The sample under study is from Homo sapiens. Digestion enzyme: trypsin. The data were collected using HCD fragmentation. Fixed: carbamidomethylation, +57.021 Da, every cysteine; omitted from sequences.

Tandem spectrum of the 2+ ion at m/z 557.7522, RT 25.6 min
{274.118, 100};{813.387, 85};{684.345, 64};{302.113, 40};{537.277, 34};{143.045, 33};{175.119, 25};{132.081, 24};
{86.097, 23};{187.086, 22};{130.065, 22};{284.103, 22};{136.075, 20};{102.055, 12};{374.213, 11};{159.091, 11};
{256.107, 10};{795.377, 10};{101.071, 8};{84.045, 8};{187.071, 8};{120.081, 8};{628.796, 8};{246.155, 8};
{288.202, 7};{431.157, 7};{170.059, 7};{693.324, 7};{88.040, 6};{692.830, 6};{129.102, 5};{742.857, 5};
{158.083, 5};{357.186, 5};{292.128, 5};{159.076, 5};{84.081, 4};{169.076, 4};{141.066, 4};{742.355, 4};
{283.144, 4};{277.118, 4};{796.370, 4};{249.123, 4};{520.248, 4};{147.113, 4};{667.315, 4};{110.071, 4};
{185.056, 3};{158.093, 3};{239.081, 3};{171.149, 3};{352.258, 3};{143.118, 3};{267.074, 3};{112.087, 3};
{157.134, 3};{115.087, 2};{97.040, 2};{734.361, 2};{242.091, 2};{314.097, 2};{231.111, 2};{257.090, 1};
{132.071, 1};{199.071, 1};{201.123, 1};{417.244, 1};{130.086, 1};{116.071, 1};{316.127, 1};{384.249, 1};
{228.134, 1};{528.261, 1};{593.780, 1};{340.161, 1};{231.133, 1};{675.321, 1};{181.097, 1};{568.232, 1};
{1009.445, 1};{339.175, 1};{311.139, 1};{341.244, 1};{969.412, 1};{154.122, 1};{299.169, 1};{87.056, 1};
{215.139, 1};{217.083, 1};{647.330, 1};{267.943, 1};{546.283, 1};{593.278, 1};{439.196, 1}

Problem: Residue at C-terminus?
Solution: R (arginine).

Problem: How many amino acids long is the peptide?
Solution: 8 residues long.

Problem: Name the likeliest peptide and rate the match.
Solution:
1. DWEFYQAR: 99%

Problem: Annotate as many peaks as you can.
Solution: [(84.05, "immonium E-H2O"), (88.04, "a1"), (101.07, "immonium Q"), (102.06, "immonium E"), (112.09, "immonium R-NH3"), (120.08, "immonium F"), (136.08, "immonium Y"), (158.09, "y1-NH3"), (159.09, "immonium W"), (175.12, "y1"), (246.16, "y2"), (249.12, "internal EF-CO"), (274.12, "a2"), (277.12, "internal EF"), (283.14, "internal FY-CO"), (284.10, "b2-H2O"), (292.13, "internal YQ"), (302.11, "b2"), (311.14, "internal FY"), (316.13, "internal WE"), (357.19, "y3-NH3"), (374.21, "y3"), (431.16, "b3"), (439.20, "internal FYQ"), (520.25, "y4-NH3"), (537.28, "y4"), (667.32, "y5-NH3"), (684.35, "y5"), (795.38, "y6-H2O"), (813.39, "y6")]

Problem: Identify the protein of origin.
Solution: C-type lectin domain family 5 member A (CLEC5A, Q9NY25), residues 74 to 81.